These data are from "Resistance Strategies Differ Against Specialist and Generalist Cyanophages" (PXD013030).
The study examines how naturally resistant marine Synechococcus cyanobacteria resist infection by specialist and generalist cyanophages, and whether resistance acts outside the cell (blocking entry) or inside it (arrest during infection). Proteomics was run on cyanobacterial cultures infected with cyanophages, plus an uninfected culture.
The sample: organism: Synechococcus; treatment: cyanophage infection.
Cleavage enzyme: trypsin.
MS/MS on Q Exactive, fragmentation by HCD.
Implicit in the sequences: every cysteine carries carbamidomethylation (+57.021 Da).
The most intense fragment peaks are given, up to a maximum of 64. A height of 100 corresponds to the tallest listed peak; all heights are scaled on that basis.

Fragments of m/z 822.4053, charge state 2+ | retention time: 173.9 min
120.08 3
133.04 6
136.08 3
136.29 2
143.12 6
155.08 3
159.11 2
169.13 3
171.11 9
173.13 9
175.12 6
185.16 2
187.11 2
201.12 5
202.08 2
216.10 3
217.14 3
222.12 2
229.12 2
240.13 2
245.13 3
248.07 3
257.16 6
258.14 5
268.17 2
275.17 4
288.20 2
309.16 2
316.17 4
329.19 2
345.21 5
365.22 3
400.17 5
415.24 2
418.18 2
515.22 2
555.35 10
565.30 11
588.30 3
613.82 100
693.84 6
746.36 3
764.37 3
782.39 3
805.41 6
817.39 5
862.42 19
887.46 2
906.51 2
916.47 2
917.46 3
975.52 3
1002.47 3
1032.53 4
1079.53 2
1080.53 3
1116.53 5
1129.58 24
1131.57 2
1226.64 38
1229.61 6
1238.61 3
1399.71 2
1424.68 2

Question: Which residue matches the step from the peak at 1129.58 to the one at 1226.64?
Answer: Subtraction gives 97.06, which matches the residue mass of proline (P) (97.05).

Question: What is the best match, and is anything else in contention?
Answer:
#1 GLSCPPGLGPFTMGPR	near certain

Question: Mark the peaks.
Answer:
y1	175.12
y3	329.19
y7	805.41
y8	862.42
y9	975.52
y10	1032.53
y11	1129.58
y11 2+	565.30
y12	1226.64
y12 2+	613.82
y13 2+	693.84
b2	171.11
b3	258.14
b4	418.18
b5	515.22
b8	782.39
b3-H2O	240.13
b4-H2O	400.17
b8-H2O	764.37
a2	143.12
internal-PG	155.08
internal-LS-CO	173.13
internal-LS	201.12
internal-SC	248.07
internal-PGL	268.17
internal-PPGL	365.22
Imm-F	120.08
Imm-C(cam)	133.04

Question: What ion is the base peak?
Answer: m/z 613.82 is assigned as y12 2+, that is, the last 12 residues (PPGLGPFTMGPR), charge 2+.